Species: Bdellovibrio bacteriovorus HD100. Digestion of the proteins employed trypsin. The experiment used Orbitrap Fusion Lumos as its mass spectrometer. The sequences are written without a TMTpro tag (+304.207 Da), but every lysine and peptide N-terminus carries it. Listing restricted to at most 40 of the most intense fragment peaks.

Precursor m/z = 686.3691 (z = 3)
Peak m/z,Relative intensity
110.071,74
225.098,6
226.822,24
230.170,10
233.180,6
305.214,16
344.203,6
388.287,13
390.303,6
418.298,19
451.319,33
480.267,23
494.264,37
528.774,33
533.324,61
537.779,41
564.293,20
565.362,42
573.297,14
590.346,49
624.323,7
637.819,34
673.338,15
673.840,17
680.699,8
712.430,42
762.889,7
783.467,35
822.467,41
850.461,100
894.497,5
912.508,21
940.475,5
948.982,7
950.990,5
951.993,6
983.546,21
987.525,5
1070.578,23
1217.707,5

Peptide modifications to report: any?
Modifications to report: none.

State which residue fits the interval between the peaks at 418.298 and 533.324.
It works out to 115.026, which fits aspartate (D) (residue mass 115.027).

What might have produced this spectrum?
IDGPYHSAEAFNK
Estimated confidence: confident

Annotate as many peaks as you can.
immonium H = 110.071 | internal-HS = 225.098 | tag ion = 305.214 | a1 = 390.303 | b1 = 418.298 | y1 = 451.319 | b6(2+) = 494.264 | b7-H2O(2+) = 528.774 | b2 = 533.324 | b7(2+) = 537.779 | b8-H2O(2+) = 564.293 | y2 = 565.362 | b8(2+) = 573.297 | b3 = 590.346 | b9(2+) = 637.819 | b10(2+) = 673.338 | b10(2+) 13C = 673.840 | precursor-NH3(3+) = 680.699 | y3 = 712.430 | y11(2+) = 762.889 | y4 = 783.467 | a5 = 822.467 | b5 = 850.461 | y5-H2O = 894.497 | y5 = 912.508 | y6 = 983.546 | b6 = 987.525 | y7 = 1070.578